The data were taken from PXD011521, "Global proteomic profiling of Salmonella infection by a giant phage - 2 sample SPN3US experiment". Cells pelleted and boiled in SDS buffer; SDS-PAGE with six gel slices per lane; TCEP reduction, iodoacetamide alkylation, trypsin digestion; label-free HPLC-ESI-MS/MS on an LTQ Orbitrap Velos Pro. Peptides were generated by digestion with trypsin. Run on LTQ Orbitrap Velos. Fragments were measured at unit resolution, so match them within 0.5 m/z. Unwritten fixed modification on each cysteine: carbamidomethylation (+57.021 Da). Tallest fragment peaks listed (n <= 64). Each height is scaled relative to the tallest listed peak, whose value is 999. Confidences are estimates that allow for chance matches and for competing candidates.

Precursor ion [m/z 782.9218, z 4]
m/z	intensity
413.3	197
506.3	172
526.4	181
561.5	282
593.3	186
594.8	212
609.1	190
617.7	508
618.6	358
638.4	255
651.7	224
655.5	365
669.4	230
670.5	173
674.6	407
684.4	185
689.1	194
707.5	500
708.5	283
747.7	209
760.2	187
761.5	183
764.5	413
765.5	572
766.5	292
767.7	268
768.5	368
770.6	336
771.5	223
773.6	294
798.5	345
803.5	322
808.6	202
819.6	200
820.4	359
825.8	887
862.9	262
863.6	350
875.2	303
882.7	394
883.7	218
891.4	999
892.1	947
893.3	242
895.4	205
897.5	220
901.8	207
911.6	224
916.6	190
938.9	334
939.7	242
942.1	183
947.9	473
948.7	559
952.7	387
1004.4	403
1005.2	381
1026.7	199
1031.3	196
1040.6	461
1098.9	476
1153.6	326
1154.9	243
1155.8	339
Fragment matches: y4 at 506.3, y5 at 593.3, b7-NH3 at 638.4, b7 at 655.5, y6 at 707.5, y6 isotope at 708.5, y7 at 820.4, y22³⁺ at 825.8, y16²⁺ at 891.4, y8-NH3 at 916.6, y17²⁺ at 947.9, b21²⁺ at 1098.9
Rank 1: GGTVLNIPQQLILPDTVHEGIIINSAEMR
Estimated probability: 0.90
Other contenders: n/a
Modifications: none; Formula: C137H230N38O43S; Precursor error: -3.8 ppm; Explained intensity: 25%; Residues whose order the peaks leave open: G1-I7, P8-I12, P14-I21, A26-R29